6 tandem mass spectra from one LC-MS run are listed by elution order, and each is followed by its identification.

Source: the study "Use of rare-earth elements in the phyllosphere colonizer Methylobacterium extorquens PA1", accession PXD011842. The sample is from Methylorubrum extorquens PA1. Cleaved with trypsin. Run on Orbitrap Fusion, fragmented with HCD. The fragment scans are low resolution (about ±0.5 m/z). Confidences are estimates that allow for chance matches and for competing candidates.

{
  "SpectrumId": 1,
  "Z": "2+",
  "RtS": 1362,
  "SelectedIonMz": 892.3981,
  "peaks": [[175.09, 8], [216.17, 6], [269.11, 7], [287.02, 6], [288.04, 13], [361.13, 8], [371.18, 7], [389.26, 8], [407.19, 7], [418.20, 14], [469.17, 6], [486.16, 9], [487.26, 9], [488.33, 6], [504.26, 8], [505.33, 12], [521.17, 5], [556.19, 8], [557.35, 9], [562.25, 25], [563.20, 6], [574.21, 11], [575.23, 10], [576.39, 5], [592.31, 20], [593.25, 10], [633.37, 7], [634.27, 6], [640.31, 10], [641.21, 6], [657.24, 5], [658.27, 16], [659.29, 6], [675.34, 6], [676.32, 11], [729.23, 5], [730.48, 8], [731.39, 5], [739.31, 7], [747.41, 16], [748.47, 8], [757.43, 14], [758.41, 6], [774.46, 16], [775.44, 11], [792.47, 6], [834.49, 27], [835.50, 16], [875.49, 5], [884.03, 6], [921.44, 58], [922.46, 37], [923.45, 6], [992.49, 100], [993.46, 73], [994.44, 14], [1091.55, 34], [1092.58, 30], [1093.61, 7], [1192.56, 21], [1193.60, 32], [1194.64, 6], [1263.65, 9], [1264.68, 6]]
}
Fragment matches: 361.13: y3 +GER, 418.20: y4 +G, 505.33: y5 +S, 562.25: y6 +G, 633.37: y7 +A, 747.41: y8 +N, 834.49: y9 +S, 921.44: y10 +S, 992.49: y11 +A, 1091.55: y12 +V, 1192.56: y13 +T, 1263.65: y14 +A, 407.19: b4, 521.17: b5 +N, 592.31: b6 +A, 792.47: b8 +TV, 288.04: b3-H2O, 389.26: b4-H2O, 504.26: b5-NH3, 574.21: b6-H2O, 675.34: b7-H2O, 676.32: b7-NH3, 774.46: b8-H2O, 563.20: y6 M+1, 593.25: b6 M+1, 748.47: y8 M+1, 835.50: y9 M+1, 922.46: y10 M+1, 993.46: y11 M+1, 1092.58: y12 M+1, 1264.68: y14 M+1
Peptide matches: {"SSMTNATVASSNAGSGGER": "99%"}
Modified residues: none; Cleavages seen: 13 of 18; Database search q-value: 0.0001; Order not shown by the fragments: S1-T4, G17-R19

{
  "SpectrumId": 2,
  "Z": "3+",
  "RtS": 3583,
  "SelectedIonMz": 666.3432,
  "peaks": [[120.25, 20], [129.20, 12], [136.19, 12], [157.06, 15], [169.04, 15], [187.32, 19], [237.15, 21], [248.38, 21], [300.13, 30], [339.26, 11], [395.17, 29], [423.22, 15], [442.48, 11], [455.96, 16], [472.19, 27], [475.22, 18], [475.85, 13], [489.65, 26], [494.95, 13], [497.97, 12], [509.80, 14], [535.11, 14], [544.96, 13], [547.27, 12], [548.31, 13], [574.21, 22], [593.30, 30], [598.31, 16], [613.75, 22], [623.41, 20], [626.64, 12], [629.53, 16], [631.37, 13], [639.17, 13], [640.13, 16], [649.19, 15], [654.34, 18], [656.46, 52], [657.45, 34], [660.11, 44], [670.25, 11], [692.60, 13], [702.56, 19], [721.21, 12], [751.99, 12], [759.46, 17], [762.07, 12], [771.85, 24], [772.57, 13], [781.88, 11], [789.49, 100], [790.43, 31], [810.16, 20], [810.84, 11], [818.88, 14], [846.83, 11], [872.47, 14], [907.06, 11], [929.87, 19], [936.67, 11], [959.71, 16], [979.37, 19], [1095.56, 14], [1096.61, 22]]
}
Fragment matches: 789.49: y7, 959.71: y9 +GI, 237.15: b2 +HV, 423.22: b4 +SV, 593.30: b6 +AV, 455.96: b9^2 +TDT, 1095.56: b12 +GAG, 548.31: b12^2, 157.06: y1-H2O, 395.17: y7^2 or a4, 790.43: y7 M+1
Peptide matches: {"HVSVAVTDTGAGIPSDMLAR": "90%"}
Modified residues: none; Cleavages seen: 7 of 19; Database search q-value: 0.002; Order not shown by the fragments: H1-V2, S3-V4, A5-V6, T7-T9, G10-A11, P14-R20

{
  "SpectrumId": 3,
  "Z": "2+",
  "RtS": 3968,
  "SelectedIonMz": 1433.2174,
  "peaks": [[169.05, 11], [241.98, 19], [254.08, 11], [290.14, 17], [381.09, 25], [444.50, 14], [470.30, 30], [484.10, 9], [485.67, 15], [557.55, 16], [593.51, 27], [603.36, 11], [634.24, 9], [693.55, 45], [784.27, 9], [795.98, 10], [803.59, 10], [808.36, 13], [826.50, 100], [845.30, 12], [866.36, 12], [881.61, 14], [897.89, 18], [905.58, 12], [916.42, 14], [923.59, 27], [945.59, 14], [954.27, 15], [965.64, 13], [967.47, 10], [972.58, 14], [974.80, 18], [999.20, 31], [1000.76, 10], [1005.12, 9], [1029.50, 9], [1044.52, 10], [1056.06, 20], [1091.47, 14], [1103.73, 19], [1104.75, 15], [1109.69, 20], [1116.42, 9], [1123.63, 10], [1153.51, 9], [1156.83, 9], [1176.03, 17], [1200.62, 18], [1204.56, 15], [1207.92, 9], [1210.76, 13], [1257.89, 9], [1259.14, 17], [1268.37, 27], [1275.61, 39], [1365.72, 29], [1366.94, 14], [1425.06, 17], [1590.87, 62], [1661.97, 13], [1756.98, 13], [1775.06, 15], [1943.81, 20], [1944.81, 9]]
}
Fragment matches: 470.30: y4, 557.55: y5 +S, 826.50: y8 +PTA, 1109.69: y11 +PAD, 1210.76: y12 +T, 1590.87: y16, 795.98: y16^2, 1661.97: y17 +A, 1775.06: y18 +L, 1029.50: y21^2 +DPA, 1268.37: y26^2, 808.36: b9, 1091.47: b12 +DPA, 1204.56: b13 +L, 1275.61: b14 +A, 1756.98: b19, 693.55: b8-H2O, 905.58: b10-H2O, 1257.89: b14-H2O
Peptide matches: {"ATGTPSPVPDPALAPEPGTPADPTASPPTR": "90%"}
Modified residues: none; Cleavages seen: 10 of 29; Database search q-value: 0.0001; From protein: General stress protein 17M-like domain-containing protein (KEC54_04070, A0AAX3WH18); Location: 202-231; Order not shown by the fragments: A1-T4, P5-P9, D10-A12, P15-G18, P20-D22, P23-A25, P27-R30

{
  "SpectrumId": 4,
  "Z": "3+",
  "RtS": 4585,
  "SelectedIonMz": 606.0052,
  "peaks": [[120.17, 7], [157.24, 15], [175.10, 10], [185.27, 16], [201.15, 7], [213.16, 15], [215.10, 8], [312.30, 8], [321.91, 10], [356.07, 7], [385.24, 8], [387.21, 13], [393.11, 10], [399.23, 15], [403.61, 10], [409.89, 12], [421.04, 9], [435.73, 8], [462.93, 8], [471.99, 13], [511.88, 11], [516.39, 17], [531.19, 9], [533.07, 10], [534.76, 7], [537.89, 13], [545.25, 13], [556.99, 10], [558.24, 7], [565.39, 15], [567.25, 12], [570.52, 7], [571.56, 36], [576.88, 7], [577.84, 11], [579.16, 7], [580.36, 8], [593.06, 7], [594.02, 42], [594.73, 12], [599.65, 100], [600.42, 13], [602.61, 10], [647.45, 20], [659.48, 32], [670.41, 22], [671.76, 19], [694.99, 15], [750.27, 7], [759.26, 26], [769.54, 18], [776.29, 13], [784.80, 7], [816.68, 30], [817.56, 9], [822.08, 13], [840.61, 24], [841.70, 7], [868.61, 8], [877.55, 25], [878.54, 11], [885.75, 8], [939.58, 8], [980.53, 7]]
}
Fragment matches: 175.10: y1 +R, 387.21: y3 +LV, 516.39: y4 +E, 647.45: y5 +M, 877.55: y7 +TE, 670.41: b6, 769.54: b7 +V, 385.24: b7^2, 840.61: b8 +A, 421.04: b8^2, 939.58: b9 +V, 511.88: b10-H2O^2, 841.70: b8 M+1, 878.54: y7 M+1
Peptide matches: {"TRAEVLVAVTEMELVR": "99%"}
Modified residues: none; Cleavages seen: 8 of 15; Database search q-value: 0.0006; From protein: LON peptidase substrate-binding domain-containing protein (BK022_18675, A0A1S1P367); Location: 198-213; Order not shown by the fragments: T1-L6, T10-E11, L14-V15

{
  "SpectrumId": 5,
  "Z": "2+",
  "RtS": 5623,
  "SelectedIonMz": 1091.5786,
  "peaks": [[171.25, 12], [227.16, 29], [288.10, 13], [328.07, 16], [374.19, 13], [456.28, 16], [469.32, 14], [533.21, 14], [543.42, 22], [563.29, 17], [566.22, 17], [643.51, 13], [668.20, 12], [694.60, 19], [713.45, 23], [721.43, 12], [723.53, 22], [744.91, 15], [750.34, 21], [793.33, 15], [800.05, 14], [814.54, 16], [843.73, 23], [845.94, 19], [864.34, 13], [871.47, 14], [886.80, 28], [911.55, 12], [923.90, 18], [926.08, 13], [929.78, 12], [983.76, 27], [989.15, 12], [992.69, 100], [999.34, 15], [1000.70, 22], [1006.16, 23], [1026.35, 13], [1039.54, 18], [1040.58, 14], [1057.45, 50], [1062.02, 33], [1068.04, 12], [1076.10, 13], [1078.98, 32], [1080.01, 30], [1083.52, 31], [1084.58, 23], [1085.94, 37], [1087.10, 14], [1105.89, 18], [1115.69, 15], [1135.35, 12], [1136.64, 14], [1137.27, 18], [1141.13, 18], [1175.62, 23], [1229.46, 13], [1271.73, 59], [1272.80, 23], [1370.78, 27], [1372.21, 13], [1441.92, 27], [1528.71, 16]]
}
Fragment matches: 543.42: y5, 814.54: y8 +GVD, 1000.70: y9 +W, 1115.69: y10 +D, 1271.73: y12 +GV, 1370.78: y13 +V, 1441.92: y14 +A, 721.43: y14^2, 1528.71: y15 +S, 992.69: y20^2, 911.55: b10, 171.25: a2, 713.45: a8, 1083.52: p-NH3^2, 1272.80: y12 M+1
Peptide matches: {"VVPETGASAVGVDWGVDLAALR": "99%"}
Modified residues: none; Cleavages seen: 9 of 21; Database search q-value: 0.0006; From protein: Uroporphyrinogen decarboxylase (hemE, A0AAX3WLZ1); Location: 280-301; Order not shown by the fragments: P3-A7, G11-V12, G15-D17, L18-R22

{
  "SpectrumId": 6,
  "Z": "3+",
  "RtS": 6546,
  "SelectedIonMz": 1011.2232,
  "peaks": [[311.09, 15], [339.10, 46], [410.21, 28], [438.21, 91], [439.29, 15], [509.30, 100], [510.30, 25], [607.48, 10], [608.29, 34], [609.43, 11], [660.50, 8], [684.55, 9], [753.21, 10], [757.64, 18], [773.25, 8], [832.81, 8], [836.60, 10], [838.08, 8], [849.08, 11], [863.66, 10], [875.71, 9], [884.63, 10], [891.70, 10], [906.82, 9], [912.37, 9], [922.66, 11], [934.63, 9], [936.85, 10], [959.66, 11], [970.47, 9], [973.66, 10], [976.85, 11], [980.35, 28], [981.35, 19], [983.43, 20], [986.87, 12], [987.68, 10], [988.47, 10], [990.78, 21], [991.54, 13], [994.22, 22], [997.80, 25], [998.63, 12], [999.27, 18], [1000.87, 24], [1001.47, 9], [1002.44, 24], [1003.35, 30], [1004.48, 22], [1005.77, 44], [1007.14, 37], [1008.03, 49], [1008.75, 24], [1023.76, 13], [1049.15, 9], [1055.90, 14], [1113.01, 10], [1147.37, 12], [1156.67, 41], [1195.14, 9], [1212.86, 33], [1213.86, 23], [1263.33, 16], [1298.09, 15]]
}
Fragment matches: 1156.67: y11, 607.48: y12^2 +G, 891.70: y18^2, 976.85: y20^2 +AV, 1055.90: y22^2 +GT, 1212.86: y25^2 +LSN, 339.10: b3 +[Gln->pyro-Glu]-QNL, 438.21: b4 +V, 509.30: b5 +A, 608.29: b6 +V, 311.09: a3, 410.21: a4, 439.29: b4 M+1, 510.30: b5 M+1, 609.43: b6 M+1
Peptide matches: {"[Gln->pyro-Glu]-QNLVAVLSNGTAVLGLGDIGPLASKPVMEGK": "90%"}
Modified residues: cyclisation to pyroglutamate on the N-terminus; Cleavages seen: 9 of 30; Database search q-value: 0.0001; Order not shown by the fragments: Q1-L3, L7-N9, G10-T11, A12-V13, L14-I19, P21-K31